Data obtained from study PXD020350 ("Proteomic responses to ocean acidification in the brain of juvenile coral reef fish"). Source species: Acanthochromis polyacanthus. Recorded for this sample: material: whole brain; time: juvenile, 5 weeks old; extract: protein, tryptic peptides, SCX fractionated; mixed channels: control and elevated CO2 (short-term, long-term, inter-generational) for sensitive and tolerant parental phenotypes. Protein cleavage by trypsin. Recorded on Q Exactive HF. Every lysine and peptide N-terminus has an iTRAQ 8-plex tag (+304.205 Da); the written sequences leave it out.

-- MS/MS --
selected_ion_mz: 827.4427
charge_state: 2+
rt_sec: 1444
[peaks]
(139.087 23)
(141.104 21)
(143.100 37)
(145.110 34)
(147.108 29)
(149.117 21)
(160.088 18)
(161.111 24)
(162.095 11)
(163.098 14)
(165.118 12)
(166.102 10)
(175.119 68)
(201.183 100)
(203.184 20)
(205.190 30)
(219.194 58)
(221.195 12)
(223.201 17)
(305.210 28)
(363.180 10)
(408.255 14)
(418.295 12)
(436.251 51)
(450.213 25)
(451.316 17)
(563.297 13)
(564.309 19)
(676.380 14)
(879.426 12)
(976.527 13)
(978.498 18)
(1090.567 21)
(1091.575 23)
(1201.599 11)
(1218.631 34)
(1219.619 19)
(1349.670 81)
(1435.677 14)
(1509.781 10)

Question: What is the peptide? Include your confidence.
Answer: MQNSNVLISGMR
Estimated probability: 99%

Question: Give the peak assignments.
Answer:
175.12	y1
363.18	y3
450.21	y4
563.30	y5
676.38	y6
976.53	y9
1090.57	y10
1218.63	y11
436.25	b1
564.31	b2
879.43	b5
978.50	b6
1091.58	b7
1201.60	y11-NH3
408.26	a1
305.21	cleaved tag

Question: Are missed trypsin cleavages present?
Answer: No missed sites.

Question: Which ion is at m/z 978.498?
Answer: You are looking at b6 at m/z 978.498, which corresponds to the first 6 residues (MQNSNV), charge 1+.